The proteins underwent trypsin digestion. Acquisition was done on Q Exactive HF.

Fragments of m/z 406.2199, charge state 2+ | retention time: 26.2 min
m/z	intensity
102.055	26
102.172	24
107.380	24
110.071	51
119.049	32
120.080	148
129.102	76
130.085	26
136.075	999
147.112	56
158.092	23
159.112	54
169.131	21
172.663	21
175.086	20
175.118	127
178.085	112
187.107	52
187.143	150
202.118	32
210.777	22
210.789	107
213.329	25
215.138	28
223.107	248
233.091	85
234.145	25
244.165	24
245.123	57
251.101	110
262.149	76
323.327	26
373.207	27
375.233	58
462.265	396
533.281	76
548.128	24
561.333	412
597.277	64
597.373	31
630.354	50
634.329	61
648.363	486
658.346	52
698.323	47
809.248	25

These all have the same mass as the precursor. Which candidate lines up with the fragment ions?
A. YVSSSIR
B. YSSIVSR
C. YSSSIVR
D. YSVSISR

D
The matched b and y ions number 4 for A, 5 for B, 4 for C and 7 for D.

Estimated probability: 0.99
Peak labels:
* 136.075 = imm. Y
* 158.092 = y1-NH3
* 159.112 = int. SV-CO
* 175.118 = y1
* 187.107 = int. SV
* 223.107 = a2
* 233.091 = b2-H2O
* 245.123 = y2-NH3
* 251.101 = b2
* 262.149 = y2
* 375.233 = y3
* 462.265 = y4
* 561.333 = y5
* 630.354 = y6-H2O
* 648.363 = y6